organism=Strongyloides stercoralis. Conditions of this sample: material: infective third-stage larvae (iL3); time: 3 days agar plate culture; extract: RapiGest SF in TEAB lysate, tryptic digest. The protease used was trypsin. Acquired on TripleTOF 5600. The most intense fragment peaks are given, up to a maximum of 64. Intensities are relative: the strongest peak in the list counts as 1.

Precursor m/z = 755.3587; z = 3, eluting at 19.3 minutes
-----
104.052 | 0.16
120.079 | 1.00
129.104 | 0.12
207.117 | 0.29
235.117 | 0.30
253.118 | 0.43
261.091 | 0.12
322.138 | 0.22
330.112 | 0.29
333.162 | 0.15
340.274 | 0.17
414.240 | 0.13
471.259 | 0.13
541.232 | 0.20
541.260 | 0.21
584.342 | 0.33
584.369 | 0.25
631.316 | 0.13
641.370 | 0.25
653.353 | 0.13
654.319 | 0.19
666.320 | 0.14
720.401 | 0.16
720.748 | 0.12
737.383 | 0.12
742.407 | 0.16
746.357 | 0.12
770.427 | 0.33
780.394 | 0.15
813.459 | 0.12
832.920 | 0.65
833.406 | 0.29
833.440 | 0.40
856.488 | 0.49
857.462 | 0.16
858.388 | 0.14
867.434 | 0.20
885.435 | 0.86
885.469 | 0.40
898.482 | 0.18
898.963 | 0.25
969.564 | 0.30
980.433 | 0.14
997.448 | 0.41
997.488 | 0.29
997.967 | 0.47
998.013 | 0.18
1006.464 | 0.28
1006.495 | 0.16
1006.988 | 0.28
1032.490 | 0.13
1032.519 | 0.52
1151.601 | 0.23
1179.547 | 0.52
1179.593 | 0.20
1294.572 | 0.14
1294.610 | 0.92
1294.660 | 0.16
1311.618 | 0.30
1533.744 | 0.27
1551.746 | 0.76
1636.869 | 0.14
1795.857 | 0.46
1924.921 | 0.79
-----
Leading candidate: RLGSGIGEDFFDKEIMESFS (99%)
Modifications: none | Molecular formula: C100H150N24O34S | Calculated mass: 2263.0467 Da | Bond coverage: 14 of 19 | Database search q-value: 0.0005 | Observed mass: 2263.054 Da | Order taken from the database: R1-S4, K13-E14, F19-S20
Ion assignments: imm(M) 104.052 | imm(F) 120.079 | y2 253.118 | int. ME 261.091 | y3-H2O 322.138 | b4 414.240 | b5 471.259 | b6 584.342 | b7 641.370 | b8 770.427 | b15²⁺ 832.920 | b9-H2O 867.434 | b9 885.435 | b18-H2O²⁺ 997.488 | b18-NH3²⁺ 997.967 | b18²⁺ 1006.464 | b10 1032.519 | b11 1179.593 | b12 1294.610 | b14-H2O 1533.744 | b14 1551.746 | b16 1795.857 | b17 1924.921